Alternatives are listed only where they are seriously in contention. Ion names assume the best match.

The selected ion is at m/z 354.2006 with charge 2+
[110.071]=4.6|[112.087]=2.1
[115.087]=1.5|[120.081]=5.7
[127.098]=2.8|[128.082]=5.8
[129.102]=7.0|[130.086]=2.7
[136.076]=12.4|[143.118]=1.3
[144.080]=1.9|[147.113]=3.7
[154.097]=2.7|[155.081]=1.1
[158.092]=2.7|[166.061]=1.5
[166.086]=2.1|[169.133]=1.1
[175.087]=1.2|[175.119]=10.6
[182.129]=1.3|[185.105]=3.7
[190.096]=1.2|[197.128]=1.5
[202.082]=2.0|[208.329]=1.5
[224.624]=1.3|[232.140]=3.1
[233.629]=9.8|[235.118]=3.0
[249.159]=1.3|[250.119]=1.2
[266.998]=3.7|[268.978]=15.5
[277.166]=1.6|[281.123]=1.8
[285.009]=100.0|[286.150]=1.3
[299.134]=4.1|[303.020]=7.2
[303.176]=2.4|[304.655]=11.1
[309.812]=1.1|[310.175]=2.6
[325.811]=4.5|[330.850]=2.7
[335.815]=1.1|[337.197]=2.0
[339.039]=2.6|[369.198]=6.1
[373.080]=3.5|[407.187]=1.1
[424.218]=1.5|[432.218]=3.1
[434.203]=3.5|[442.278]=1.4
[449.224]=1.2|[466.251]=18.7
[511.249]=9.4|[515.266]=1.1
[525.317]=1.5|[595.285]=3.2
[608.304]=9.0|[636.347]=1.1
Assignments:
y1	175.12
y2	232.14
y3	369.20
y4	466.25
y4(2+)	233.63
y1-17	158.09
y4-17	449.22
b6-18	515.27
imm H	110.07
imm R-17	112.09
Match: AGLPHGR, probability 0.99
Calculated mass: 706.3875 Da; Error: -1.1 ppm; Backbone bonds with an ion: 4 of 6; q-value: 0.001; Residues whose order the peaks leave open: A1-L3

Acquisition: Enzyme: trypsin. Data were collected with HCD fragmentation on Q Exactive.